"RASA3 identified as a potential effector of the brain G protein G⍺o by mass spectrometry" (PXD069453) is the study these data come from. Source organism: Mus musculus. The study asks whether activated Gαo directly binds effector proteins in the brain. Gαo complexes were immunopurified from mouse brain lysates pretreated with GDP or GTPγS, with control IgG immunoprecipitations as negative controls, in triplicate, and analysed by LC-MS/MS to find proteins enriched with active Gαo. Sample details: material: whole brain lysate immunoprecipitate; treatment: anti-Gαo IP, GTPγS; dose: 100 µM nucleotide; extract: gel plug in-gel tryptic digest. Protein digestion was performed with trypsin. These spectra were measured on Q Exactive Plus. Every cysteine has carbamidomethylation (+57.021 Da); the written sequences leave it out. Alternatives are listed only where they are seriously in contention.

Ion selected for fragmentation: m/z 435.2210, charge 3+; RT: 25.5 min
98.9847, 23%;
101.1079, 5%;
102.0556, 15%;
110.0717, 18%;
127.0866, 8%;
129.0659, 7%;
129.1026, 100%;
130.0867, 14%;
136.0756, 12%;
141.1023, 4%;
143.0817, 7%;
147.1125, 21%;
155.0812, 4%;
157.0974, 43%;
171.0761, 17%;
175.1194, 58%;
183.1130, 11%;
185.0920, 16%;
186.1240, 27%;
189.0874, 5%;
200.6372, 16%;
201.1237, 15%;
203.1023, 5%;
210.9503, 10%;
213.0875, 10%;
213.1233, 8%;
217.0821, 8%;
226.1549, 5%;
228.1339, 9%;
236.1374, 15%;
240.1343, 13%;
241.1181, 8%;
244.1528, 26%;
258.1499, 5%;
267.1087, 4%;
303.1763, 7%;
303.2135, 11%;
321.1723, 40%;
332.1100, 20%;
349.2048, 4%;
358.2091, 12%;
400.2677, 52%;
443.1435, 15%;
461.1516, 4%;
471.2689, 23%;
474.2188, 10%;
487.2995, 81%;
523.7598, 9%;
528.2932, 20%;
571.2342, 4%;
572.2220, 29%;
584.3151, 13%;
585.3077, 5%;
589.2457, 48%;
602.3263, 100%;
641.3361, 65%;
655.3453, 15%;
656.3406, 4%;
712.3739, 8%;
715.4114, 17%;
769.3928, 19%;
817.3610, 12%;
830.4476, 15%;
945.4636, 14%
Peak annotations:
602.3263  y5+
487.2995  y4+
175.1194  y1+
400.2677  y3+
589.2457  b5+
157.0974  internal-SP-CO
572.2220  b5-NH3+
244.1528  y4++
332.1100  internal-TDD
715.4114  y6+
185.0920  internal-SP
200.6372  y3++
102.0556  immonium E
945.4636  y8+
584.3151  y5-H2O+
240.1343  b2-H2O+
358.2091  y6++
817.3610  b7+
303.2135  y2+
474.2188  b4+
523.7598  y9++
241.1181  b2-NH3+
217.0821  internal-TD
226.1549  internal-PK
101.1079  a1+
189.0874  internal-TD-CO
349.2048  y6-H2O++
461.1516  internal-ETDD
571.2342  b5-H2O+
Best hit: KETDDIDSPKR
Estimated probability: 99%
Mods: none | Elemental formula: C53H90N16O22 | Calculated monoisotopic mass: 1302.6416 Da | Precursor error: -0.3 ppm | Backbone bonds with an ion: 9 of 10 | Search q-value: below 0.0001 | Source protein: LIM and calponin homology domains-containing protein 1 (Limch1, Q3UH68) | Location: 162-172 | Measured neutral mass: 1302.641 Da